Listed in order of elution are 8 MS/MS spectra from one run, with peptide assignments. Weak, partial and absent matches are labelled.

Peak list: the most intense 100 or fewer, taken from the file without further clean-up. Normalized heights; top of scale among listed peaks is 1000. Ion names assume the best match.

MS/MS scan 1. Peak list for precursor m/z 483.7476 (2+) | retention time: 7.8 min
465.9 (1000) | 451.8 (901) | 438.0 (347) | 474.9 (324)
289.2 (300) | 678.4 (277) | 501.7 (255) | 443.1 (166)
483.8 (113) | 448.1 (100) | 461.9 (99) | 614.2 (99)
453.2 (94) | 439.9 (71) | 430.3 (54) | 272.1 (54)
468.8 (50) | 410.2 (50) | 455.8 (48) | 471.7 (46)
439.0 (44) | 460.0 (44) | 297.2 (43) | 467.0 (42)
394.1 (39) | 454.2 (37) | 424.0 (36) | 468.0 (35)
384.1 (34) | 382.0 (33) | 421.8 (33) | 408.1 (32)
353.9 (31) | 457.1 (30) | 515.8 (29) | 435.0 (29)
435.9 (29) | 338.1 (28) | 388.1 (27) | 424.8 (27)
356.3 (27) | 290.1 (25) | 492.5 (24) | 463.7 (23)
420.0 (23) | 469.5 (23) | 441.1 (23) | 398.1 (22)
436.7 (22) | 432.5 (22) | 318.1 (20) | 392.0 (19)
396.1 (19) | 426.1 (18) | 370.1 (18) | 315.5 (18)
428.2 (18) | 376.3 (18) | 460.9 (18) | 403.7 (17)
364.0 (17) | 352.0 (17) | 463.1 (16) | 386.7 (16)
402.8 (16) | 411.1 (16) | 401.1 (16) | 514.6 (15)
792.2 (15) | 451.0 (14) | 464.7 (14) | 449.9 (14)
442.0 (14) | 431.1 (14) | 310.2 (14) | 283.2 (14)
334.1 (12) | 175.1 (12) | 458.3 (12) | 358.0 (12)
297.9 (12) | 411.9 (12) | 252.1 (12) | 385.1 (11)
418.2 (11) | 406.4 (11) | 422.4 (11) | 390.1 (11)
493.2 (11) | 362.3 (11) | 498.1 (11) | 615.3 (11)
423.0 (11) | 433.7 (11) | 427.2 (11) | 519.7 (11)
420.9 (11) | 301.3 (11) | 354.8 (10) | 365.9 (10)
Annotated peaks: no assignments
Candidate: unassigned

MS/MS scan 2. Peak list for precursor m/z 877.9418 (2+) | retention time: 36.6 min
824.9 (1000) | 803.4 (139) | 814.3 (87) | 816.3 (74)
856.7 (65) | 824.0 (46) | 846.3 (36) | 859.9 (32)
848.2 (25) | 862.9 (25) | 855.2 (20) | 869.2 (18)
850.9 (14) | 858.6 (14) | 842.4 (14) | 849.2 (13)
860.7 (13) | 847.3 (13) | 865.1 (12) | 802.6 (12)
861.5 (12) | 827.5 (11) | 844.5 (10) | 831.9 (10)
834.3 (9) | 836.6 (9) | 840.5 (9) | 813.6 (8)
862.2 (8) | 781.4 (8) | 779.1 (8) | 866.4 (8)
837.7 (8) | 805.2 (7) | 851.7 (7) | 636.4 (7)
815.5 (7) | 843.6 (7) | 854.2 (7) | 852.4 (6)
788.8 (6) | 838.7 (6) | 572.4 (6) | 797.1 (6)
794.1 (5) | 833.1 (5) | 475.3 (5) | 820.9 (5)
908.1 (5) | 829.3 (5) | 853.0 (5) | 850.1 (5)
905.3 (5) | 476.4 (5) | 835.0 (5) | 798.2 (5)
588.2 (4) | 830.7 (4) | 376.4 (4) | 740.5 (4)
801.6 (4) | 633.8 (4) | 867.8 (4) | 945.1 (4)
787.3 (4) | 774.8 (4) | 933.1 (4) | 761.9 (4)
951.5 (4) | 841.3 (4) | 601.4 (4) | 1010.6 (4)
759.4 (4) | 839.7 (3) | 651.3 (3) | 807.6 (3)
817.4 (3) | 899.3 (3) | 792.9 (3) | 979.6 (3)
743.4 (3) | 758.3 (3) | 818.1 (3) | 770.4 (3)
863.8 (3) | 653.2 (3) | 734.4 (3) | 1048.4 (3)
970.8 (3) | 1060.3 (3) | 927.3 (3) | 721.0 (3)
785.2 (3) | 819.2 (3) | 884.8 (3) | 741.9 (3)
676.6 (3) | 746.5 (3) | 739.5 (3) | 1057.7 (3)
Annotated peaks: no assignments
Candidate: unknown

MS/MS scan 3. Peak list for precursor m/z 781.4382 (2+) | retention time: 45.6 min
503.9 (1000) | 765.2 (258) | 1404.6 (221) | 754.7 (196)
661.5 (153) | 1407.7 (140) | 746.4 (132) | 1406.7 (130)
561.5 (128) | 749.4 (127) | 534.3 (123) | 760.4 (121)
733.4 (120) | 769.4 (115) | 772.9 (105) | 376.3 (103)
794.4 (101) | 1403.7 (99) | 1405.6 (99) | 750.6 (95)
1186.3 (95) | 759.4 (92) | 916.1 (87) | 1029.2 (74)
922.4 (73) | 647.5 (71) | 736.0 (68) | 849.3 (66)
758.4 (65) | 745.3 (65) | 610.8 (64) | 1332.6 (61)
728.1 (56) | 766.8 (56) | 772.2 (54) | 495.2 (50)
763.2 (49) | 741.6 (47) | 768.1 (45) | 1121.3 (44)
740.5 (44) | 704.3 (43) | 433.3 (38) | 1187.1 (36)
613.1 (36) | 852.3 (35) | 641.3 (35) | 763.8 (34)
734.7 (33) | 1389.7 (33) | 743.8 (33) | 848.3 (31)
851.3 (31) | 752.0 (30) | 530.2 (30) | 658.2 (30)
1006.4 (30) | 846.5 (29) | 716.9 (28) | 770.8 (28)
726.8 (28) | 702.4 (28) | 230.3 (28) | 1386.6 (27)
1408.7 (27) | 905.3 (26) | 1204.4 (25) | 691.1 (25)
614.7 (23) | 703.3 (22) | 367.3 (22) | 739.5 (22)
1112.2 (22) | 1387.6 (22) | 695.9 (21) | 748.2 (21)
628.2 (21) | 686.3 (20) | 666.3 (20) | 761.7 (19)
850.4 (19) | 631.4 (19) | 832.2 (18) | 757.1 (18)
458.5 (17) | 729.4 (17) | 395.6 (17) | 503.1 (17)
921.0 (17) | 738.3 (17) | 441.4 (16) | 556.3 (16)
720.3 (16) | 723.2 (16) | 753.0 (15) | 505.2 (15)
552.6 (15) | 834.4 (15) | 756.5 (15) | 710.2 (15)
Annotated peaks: no assignments
Candidate: no confident match

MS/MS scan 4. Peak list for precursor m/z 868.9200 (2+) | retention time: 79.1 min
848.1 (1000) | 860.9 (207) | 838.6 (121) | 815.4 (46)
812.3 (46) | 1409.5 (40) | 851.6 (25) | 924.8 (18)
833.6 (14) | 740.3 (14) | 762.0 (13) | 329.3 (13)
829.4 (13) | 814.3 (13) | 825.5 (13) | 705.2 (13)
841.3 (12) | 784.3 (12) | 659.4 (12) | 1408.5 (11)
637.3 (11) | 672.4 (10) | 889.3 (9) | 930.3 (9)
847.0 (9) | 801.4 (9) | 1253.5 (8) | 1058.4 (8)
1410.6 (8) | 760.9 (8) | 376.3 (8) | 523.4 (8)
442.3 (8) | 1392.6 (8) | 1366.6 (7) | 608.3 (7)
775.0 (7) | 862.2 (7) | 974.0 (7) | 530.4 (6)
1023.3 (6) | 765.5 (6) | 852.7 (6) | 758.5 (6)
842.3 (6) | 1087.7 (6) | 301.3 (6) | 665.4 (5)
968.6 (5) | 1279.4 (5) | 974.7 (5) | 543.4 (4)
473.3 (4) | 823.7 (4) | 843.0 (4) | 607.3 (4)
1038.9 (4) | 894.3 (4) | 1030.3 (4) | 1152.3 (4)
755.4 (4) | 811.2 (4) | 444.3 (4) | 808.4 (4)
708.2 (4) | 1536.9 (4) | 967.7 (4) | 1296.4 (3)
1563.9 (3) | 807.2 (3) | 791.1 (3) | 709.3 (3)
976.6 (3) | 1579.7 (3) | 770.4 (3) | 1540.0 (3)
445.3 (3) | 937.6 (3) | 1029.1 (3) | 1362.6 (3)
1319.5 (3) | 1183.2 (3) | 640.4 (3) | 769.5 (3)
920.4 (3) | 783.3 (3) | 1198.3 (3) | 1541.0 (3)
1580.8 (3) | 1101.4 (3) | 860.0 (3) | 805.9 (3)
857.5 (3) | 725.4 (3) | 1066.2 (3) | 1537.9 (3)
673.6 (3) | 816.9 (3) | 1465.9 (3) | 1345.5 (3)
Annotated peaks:
- b6-NH3+, 812.3
- precursor-NH3++, 860.9
Candidate: [TMT6plex]-VPEGGC[Carbamidomethyl]SLPC[Carbamidomethyl]EFR, low

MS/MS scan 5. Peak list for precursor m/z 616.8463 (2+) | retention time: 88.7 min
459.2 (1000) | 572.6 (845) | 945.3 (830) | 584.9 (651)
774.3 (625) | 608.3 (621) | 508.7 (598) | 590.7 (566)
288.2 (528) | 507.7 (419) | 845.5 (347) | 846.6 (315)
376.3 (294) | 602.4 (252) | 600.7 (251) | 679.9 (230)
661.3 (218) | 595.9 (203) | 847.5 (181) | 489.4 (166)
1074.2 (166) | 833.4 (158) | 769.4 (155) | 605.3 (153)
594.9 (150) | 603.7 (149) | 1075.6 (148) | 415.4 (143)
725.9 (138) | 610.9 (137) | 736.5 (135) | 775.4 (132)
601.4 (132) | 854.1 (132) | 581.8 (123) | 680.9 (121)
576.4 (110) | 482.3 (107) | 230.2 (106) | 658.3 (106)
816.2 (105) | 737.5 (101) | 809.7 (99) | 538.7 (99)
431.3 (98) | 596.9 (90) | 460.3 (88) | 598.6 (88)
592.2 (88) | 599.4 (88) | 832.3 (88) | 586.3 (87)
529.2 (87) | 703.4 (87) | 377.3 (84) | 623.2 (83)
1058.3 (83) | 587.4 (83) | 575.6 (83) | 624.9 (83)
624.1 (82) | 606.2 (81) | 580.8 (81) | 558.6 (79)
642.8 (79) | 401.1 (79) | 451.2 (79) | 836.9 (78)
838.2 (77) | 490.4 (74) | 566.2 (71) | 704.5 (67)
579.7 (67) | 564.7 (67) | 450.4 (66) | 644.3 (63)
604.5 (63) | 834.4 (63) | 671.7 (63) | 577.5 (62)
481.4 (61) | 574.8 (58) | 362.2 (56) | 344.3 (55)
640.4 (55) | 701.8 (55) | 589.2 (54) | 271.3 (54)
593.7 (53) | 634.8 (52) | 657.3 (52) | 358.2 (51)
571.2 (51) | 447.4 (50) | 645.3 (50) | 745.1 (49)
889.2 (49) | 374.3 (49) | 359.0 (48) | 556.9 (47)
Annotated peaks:
- y2+, 288.2
- y5+, 661.3
- y6+, 774.3
- b1+, 344.3
- b2+, 459.2
- b5+, 816.2
- b6+, 945.3
- y5-NH3+, 644.3
- a2+, 431.3
- precursor-H2O++, 608.3
- b2+ M+1, 460.3
- y6+ M+1, 775.4
Candidate: [TMT6plex]-NDIPFELR, fairly high
Theoretical neutral mass: 1231.6764 Da
Bond coverage: 5 of 7
Organism: Homo sapiens

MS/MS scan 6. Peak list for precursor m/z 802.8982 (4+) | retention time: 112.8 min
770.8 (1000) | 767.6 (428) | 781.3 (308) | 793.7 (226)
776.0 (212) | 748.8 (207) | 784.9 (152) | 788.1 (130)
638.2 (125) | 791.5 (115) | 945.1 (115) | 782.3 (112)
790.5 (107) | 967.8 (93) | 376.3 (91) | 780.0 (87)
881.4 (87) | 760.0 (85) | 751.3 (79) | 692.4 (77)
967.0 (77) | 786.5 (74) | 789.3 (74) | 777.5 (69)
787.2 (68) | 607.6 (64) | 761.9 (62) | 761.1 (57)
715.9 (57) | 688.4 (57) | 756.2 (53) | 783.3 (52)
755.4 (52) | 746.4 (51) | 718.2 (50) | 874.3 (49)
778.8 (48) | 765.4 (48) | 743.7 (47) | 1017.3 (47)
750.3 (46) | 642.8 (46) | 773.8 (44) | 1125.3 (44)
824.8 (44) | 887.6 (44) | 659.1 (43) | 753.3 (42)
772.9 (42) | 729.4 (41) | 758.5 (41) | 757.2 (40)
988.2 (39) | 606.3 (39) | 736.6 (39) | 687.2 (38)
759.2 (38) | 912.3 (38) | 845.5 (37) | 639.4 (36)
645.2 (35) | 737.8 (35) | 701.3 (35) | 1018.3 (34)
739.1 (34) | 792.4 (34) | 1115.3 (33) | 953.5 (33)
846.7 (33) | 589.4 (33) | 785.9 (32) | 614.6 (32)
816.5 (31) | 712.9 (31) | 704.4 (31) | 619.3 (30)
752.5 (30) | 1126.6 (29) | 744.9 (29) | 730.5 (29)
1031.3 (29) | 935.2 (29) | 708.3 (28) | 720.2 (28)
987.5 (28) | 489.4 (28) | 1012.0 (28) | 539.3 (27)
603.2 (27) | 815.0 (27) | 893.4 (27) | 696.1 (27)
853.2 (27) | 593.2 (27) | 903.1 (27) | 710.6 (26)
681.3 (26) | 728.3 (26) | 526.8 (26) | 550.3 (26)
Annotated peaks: no assignments
Candidate: none found

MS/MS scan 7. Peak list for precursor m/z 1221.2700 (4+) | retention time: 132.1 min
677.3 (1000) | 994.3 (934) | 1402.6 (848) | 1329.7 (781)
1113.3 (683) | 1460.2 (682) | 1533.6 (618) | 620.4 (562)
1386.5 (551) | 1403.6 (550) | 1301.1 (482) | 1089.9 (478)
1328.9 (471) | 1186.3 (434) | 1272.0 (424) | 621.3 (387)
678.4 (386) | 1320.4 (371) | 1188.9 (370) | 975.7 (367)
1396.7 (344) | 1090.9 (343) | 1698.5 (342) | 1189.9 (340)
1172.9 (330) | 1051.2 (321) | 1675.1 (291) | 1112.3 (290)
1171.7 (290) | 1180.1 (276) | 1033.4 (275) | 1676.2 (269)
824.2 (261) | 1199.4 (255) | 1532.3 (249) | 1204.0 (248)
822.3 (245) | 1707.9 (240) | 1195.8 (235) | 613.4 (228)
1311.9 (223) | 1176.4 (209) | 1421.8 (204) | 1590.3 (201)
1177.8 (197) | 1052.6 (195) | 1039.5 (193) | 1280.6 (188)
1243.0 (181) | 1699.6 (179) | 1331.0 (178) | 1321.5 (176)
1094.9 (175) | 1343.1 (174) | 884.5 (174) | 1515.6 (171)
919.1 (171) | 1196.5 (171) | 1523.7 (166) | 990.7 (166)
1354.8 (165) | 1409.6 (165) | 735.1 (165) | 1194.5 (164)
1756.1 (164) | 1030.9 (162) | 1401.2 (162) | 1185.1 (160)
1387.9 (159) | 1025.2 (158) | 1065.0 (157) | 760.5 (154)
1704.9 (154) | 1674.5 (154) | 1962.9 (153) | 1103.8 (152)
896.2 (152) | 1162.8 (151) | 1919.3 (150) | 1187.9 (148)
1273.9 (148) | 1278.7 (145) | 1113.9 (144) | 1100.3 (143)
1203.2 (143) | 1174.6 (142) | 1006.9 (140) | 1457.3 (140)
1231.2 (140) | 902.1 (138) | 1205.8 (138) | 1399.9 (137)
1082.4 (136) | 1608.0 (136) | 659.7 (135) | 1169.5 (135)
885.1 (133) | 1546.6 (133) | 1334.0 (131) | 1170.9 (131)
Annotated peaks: no assignments
Candidate: none found

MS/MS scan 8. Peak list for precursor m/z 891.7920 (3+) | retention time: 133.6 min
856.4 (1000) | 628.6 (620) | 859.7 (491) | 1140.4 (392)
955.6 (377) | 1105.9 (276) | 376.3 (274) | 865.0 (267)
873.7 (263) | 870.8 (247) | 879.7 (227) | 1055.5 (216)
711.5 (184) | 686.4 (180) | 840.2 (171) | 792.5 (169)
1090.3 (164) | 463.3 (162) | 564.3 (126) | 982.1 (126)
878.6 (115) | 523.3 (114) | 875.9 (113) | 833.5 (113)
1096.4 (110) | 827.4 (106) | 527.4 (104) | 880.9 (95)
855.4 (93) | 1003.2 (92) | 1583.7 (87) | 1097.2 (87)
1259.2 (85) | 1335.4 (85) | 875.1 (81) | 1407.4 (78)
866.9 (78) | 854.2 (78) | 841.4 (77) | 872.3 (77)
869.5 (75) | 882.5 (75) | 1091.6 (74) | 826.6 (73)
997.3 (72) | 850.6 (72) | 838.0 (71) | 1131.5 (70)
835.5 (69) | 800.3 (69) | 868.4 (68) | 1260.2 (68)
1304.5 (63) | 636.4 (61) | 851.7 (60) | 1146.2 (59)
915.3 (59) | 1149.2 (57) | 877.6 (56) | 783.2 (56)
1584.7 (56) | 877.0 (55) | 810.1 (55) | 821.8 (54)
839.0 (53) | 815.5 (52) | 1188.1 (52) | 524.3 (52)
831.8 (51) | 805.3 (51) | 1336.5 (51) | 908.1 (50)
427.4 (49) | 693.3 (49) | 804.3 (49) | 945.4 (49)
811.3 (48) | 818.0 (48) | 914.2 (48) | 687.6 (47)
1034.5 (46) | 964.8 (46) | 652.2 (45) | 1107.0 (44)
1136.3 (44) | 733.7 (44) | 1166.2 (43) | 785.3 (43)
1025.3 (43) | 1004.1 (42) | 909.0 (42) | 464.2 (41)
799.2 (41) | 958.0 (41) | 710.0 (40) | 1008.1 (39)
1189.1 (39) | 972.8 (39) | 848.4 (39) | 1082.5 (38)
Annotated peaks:
- y1+, 376.3
- y2+, 463.3
- y3+, 564.3
- y4+, 711.5
- y13++, 859.7
- b3+, 527.4
- b4+, 628.6
- b7+, 955.6
- b13+, 1583.7
- b13++, 792.5
- b16++, 982.1
- b17++, 1055.5
- b18++, 1105.9
- b19-H2O++, 1140.4
- y2+ M+1, 464.2
- b13+ M+1, 1584.7
Candidate: [TMT6plex]-SPLTPETPSSEEVSYEFTSK[TMT6plex], high
Theoretical neutral mass: 2672.3475 Da
Bond coverage: 8 of 19
Organism: Homo sapiens

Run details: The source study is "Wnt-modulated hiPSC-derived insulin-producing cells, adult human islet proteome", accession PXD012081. The sample under study is from Homo sapiens. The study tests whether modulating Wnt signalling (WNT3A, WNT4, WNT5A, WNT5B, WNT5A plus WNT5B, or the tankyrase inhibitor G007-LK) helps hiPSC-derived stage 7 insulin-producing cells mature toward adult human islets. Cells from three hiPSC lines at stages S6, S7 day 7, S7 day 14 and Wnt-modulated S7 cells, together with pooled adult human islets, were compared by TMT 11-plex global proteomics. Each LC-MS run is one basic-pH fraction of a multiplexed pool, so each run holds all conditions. Sample details: run type: fraction series; material: hiPSC-derived pancreatic endocrine cells and adult pancreatic islets (mixed in TMT pool); extract: basic pH reversed-phase peptide fraction. Proteins were cut into peptides with trypsin. Instrument: Orbitrap Fusion (fragmentation by CID). Fragments were measured at unit resolution, so match them within 0.5 m/z.